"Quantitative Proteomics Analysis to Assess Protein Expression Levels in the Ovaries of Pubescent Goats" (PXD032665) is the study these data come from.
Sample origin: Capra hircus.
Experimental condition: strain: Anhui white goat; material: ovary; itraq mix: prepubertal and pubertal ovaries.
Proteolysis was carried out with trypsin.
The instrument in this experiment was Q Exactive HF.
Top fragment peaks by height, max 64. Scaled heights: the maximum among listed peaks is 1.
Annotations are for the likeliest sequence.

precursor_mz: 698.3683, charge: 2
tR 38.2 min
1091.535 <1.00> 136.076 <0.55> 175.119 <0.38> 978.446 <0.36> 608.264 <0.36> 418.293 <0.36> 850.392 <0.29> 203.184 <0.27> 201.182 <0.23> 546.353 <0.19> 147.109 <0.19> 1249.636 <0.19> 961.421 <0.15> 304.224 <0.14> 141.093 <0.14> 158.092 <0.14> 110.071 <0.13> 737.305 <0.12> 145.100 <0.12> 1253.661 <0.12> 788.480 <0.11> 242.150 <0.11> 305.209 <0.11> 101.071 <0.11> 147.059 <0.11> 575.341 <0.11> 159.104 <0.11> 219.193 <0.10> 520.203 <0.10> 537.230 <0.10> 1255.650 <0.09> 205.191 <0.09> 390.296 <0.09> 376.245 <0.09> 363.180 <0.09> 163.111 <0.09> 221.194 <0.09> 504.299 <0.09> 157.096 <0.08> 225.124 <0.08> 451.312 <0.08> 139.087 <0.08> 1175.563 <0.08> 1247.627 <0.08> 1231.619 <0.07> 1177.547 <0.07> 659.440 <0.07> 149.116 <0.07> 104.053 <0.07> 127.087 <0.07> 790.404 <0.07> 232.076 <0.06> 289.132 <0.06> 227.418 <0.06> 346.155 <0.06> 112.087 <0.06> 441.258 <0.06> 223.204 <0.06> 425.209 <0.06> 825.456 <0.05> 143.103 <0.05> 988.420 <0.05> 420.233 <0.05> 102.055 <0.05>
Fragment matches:
mz,ion
175.119,y1 +R
363.180,y3 +GM
537.230,y4 +C(pam)
608.264,y5 +A
737.305,y6 +E
850.392,y7 +L
978.446,y8 +Q
418.293,b1 +(itraq8)-L
546.353,b2 +Q
659.440,b3 +L
788.480,b4 +E
158.092,y1-17
289.132,y2-17
346.155,y3-17
520.203,y4-17
961.421,y8-17
390.296,a1
101.071,imm. Q
102.055,imm. E
104.053,imm. M
112.087,imm. R-17
Peptide candidates:
1. (itraq8)-LQLEAC(pam)GMR: 90%
Modified residues: an iTRAQ 8-plex tag on the N-terminus and propionamide on C6
Formula: C51[13C]7H102N17[15N]O17S2
Theoretical neutral mass: 1394.7317 Da
Share of listed intensity explained: 37%
Measured neutral mass: 1394.722 Da
Order not fixed by the main ion series: G7-M8